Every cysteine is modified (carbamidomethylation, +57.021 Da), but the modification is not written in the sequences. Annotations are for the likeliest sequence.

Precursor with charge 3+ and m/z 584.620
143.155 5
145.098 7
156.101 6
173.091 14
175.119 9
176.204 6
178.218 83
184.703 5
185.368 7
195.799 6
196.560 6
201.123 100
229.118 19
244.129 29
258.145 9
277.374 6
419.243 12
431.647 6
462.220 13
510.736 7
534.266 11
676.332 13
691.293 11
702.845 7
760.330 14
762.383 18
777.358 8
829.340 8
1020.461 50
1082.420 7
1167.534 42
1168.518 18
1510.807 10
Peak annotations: 462.22 y4, 691.29 y6, 1020.46 y8, 510.74 y8++, 1167.53 y9, 676.33 y11++, 762.38 y13++, 229.12 b2, 258.15 y2-H2O, 702.85 y12-H2O++, 201.12 a2, 145.10 internal-TA-CO, 173.09 internal-TA, 244.13 internal-TAA
Candidate peptides:
1. DITAALFSK[+114.0429]NDGEEK: strong
PTMs: a diglycine remnant of ubiquitin on K9
Chemical formula: C74H118N20O29
Share of listed intensity explained: 60%
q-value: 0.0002
Precursor neutral mass: 1750.838 Da

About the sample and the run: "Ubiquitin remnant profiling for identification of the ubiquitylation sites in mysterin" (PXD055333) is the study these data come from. The specimen is from Homo sapiens. Experimental condition: strain: HEK293T; material: cells; extract: K-ε-GG ubiquitin remnant peptide enrichment. enzyme=trypsin. The instrument was Orbitrap Fusion Lumos, and the fragmentation method was HCD.